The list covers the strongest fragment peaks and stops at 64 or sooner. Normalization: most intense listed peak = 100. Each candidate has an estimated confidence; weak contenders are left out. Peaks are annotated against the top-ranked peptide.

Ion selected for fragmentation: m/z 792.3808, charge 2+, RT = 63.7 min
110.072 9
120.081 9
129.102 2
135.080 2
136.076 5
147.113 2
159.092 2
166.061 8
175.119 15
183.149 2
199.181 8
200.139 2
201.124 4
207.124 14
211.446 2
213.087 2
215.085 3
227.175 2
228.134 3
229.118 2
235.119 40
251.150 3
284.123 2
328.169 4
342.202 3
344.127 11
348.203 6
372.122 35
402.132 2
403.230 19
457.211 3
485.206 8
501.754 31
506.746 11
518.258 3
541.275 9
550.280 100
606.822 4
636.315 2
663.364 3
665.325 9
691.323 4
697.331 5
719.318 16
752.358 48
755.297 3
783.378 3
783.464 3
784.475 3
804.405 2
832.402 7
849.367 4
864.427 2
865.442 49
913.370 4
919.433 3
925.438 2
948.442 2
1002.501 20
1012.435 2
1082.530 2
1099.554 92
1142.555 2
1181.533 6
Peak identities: y1 +R 175.119 | y3 +VE 403.230 | y4 +D 518.258 | y5 +F 665.325 | y6 +S 752.358 | y7 +L 865.442 | y8 +H 1002.501 | y8²⁺ 501.754 | y9 +P 1099.554 | y9²⁺ 550.280 | y10²⁺ +L 606.822 | y11²⁺ +L 663.364 | b3 +C[+39.9949]DL 372.122 | b4 +L 485.206 | b6 +PH 719.318 | b7 +L 832.402 | b8 +S 919.433 | b10 +FD 1181.533 | y9-NH3 1082.530 | y9-H2O²⁺ 541.275 | a3 344.127 | a4 457.211 | a6 691.323 | a7 804.405 | prec-H2O²⁺ 783.378 | int LL-CO 199.181 | int LS 201.124 | int PH-CO 207.124 | int LL 227.175 | int DL 229.118 | int PH 235.119 | int HL 251.150 | int DLL 342.202 | int LPH 348.203 | int PHLSFD 697.331 | imm. H 110.072 | imm. F 120.081
Interpretation: C[+39.9949]DLLPHLSFDVER
Chance of being right: 0.75

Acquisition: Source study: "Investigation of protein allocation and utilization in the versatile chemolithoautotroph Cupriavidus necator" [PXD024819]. Species of origin: Cupriavidus necator H16. Sample conditions: strain: H16 (DSM 428); genome: GCA_000009285.2; material: whole cells; setting: chemostat steady state; medium: minimal medium, ammonium limitation (fructose carbon source); dilution rate: 0.25 per hour. Cleaved with trypsin. The instrument in this experiment was Q Exactive HF; ions were fragmented by HCD.